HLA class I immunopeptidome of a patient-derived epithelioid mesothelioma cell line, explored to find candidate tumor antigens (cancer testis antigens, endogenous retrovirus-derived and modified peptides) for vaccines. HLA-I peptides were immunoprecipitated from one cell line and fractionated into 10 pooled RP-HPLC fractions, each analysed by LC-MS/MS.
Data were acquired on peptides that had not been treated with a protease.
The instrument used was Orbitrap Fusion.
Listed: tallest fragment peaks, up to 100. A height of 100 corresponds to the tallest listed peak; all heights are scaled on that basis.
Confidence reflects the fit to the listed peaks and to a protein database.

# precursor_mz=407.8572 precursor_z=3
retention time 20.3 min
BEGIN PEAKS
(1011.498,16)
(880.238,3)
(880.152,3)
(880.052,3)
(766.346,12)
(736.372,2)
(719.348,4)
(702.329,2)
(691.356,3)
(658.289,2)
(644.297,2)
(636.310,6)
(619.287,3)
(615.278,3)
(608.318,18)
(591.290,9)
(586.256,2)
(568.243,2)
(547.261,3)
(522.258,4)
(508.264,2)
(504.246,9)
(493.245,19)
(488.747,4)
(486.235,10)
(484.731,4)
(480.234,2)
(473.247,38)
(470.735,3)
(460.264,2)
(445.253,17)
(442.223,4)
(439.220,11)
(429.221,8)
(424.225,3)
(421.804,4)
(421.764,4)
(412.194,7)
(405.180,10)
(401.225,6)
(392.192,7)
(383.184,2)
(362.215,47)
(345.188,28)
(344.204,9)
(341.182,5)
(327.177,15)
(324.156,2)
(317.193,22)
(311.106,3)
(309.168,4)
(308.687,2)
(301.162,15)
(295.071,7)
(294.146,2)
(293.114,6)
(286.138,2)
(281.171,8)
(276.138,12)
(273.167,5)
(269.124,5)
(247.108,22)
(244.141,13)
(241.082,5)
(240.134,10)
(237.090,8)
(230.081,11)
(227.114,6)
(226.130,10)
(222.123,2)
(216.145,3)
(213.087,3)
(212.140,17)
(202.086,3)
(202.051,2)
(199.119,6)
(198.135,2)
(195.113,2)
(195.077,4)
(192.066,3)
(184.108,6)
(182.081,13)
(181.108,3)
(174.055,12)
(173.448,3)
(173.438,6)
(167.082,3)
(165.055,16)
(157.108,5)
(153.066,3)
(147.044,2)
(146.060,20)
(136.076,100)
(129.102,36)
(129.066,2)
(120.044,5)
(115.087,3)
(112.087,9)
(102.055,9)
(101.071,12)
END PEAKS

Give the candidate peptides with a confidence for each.
RSTQYM[Oxidation]KEY
Reliability: very strong

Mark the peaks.
182.081 y1, 439.220 y3, 586.256 y4, 244.141 b2, 345.188 b3, 473.247 b4, 636.310 b5, 293.114 y2-H2O, 522.258 y4-CH4SO, 568.243 y4-H2O, 226.130 b2-H2O, 227.114 b2-NH3, 327.177 b3-H2O, 619.287 b5-NH3, 719.348 b6-CH4SO, 216.145 a2, 317.193 a3, 445.253 a4, 608.318 a5, 405.180 internal M[Oxidation]KE, 101.071 imm Q, 102.055 imm E, 112.087 imm R-NH3, 136.076 imm Y

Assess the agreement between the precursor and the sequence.
By calculation the m/z is 407.8571, which means an error of +0.2 ppm.

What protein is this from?
RuvB-like 2 (RUVBL2, Q9Y230), residues 438 to 446.